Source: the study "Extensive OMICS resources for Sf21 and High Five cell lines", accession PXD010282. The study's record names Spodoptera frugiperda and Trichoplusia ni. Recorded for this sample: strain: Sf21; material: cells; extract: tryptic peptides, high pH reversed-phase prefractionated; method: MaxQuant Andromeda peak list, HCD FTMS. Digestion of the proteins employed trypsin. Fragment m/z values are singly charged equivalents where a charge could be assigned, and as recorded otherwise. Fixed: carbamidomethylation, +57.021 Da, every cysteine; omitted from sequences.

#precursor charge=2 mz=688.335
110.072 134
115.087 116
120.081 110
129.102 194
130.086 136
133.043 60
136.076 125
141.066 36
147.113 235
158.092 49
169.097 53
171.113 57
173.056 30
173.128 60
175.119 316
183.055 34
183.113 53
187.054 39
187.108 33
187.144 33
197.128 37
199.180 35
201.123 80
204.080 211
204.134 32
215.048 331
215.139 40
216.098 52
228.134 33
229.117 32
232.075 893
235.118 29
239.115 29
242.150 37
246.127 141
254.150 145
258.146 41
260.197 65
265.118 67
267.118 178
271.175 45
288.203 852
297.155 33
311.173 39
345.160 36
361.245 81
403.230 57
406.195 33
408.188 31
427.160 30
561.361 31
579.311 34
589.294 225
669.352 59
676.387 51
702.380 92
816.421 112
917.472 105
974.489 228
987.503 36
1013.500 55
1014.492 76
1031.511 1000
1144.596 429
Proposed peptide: ACIGGTNLGEDIR - almost certain
Modified residues: only the fixed ones
Share of listed intensity explained: 62%
Bonds covered: 10 of 12
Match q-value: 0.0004
Measured neutral mass: 1374.655 Da
Order not fixed by the main ion series: A1-C2, G9-E10
Annotated peaks: 175.119 y1; 288.203 y2; 403.230 y3; 589.294 y5; 702.380 y6; 816.421 y7; 917.472 y8; 974.489 y9; 1031.511 y10; 1144.596 y11; 232.075 b2; 345.160 b3; 158.092 y1-17; 271.175 y2-17; 1013.500 y10-18; 1014.492 y10-17; 204.080 a2; 171.113 int. IG; 201.123 int. DI-28; 216.098 int. TN; 228.134 int. NL; 229.117 int. DI; 133.043 imm. C(cam)